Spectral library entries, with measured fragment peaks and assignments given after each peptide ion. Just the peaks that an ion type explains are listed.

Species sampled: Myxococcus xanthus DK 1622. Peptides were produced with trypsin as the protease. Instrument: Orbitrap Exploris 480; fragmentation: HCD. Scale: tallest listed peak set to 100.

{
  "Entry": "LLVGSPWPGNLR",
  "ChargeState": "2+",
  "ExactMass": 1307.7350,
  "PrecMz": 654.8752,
  "mz_array": [420.236,454.740,470.303,556.322,742.406,839.453,926.482,983.505,1082.573],
  "intensity_array": [19.1,10.3,10.6,56.5,15.0,100.0,15.1,83.2,56.9],
  "ion": ["y(7)++","y(8)-H2O++","b(5)","y(5)","y(6)","y(7)","y(8)","y(9)","y(10)"]
}
Confidence: near certain, 99%